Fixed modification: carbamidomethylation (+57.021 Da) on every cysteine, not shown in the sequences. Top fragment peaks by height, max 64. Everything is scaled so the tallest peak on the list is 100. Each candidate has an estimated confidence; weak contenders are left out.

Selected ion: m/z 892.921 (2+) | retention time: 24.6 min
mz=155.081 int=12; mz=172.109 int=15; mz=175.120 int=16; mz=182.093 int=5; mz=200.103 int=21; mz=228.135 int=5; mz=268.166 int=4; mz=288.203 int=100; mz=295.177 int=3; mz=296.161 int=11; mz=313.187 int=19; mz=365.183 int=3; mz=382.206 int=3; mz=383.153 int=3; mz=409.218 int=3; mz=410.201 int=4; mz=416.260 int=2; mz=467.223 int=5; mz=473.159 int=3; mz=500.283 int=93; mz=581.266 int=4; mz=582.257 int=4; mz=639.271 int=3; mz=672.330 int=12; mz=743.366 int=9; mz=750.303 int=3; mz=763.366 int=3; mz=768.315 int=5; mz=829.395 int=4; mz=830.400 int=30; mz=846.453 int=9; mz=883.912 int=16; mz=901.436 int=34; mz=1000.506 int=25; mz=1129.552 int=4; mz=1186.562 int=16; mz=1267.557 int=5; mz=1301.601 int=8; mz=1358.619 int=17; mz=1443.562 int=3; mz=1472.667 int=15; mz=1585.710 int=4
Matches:
  QALNGDGEVASAGDPDIR | 0.99
Modified residues: none
Theoretical neutral mass: 1783.8337 Da
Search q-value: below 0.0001
Protein's organism: Caulobacter vibrioides
Observed mass: 1783.827 Da
Peak assignments: {"y1+": 175.120, "y2+": 288.203, "y4+": 500.283, "y6+": 672.330, "y7+": 743.366, "y8+": 830.400, "y9+": 901.436, "y10+": 1000.506, "y11+": 1129.552, "y12+": 1186.562, "y13+": 1301.601, "y14+": 1358.619, "y15+": 1472.667, "b2+": 200.103, "b3+": 313.187, "b2-H2O+": 182.093, "b3-H2O+": 295.177, "b3-NH3+": 296.161, "b4-H2O+": 409.218, "b4-NH3+": 410.201, "b5-NH3+": 467.223, "b6-H2O+": 581.266, "b6-NH3+": 582.257, "b7-NH3+": 639.271, "b8-NH3+": 768.315, "b14-H2O+": 1267.557, "a2+": 172.109, "p-H2O++": 883.912, "int LN": 228.135}

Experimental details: Source species: Caulobacter vibrioides. Sample details: strain: NA1000 derivative; material: cells; extract: anti-FLAG co-immunoprecipitation after formaldehyde crosslinking. Proteolytic enzyme: trypsin. Recorded with HCD fragmentation (instrument: Q Exactive Plus).